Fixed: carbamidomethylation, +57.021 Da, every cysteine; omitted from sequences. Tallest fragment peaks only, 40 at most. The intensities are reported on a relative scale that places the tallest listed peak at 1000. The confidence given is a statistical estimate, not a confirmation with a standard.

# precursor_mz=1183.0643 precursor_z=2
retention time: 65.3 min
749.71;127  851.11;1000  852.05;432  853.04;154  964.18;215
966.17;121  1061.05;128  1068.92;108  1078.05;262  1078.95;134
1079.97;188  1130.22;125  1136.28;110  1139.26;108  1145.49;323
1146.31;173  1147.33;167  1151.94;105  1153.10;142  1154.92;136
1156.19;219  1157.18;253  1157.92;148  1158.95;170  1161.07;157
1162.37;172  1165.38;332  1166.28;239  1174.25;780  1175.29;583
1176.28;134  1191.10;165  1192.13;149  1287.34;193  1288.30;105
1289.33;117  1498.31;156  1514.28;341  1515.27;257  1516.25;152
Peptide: LDFQSDDQEIPLIGQSTSSER
Confidence: 0.90
PTMs: none; Formula: C99H157N27O40; Calculated mass: 2364.1081 Da; Precursor mass error: +2.5 ppm; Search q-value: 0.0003; Measured neutral mass: 2364.114 Da; Stretches of unproven order: L1-D2, F3-E9, P11-L12, G14-R21
Matched peaks:
- y8, 851.11
- y11, 1174.25
- y11 13C, 1175.29
- y8 13C, 852.05
- b13, 1514.28
- b9, 1078.05
- b13 13C, 1515.27
- y11-NH3, 1157.18
- y11-H2O, 1156.19
- y9, 964.18
- y12, 1287.34
- b10, 1191.10
- b10 13C, 1192.13
- b9 13C, 1078.95
- b9-NH3, 1061.05
- y19²⁺, 1068.92

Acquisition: The peptides result from digestion with trypsin. Fragmented using CID. Expect fragment mass errors of up to 0.5 m/z.